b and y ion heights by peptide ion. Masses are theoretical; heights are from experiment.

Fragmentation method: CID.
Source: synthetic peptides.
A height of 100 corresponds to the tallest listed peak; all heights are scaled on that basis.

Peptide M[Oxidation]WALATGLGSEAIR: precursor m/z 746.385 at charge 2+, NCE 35
1. (288.203 4) = y2
2. (334.122 36) = b2
3. (359.240 9) = y3
4. (373.214 1) = y7(2+)
5. (405.159 57) = b3
6. (452.248 2) = y9(2+)
7. (487.767 1) = y10(2+)
8. (488.283 10) = y4
9. (518.243 35) = b4
10. (544.309 4) = y11(2+)
11. (575.315 25) = y5
12. (579.828 1) = y12(2+)
13. (589.280 32) = b5
14. (632.336 80) = y6
15. (672.867 10) = y13(2+)
16. (690.328 27) = b6
17. (802.442 73) = y8
18. (860.433 24) = b8
19. (903.489 90) = y9
20. (917.455 8) = b9
21. (974.527 100) = y10
22. (1004.487 6) = b10
23. (1087.611 63) = y11
24. (1133.530 7) = b11
25. (1158.648 38) = y12
26. (1204.567 5) = b12
27. (1317.651 9) = b13
28. (1344.727 2) = y13

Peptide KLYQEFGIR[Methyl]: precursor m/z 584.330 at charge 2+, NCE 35
1. (189.135 5) = y1
2. (242.186 8) = b2
3. (302.219 2) = y2
4. (359.240 9) = y3
5. (382.208 1) = y6(2+)
6. (405.250 6) = b3
7. (463.740 2) = y7(2+)
8. (506.309 26) = y4
9. (520.282 3) = y8(2+)
10. (533.308 2) = b4
11. (635.351 25) = y5
12. (662.351 6) = b5
13. (763.410 33) = y6
14. (809.419 4) = b6
15. (866.441 2) = b7
16. (926.473 100) = y7
17. (979.525 11) = b8
18. (1039.557 60) = y8

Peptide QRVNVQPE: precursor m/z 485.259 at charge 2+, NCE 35
1. (245.113 90) = y2
2. (285.167 1) = b2
3. (363.206 3) = b6(2+)
4. (373.172 6) = y3
5. (411.733 4) = b7(2+)
6. (597.347 9) = b5
7. (685.352 1) = y6
8. (725.405 100) = b6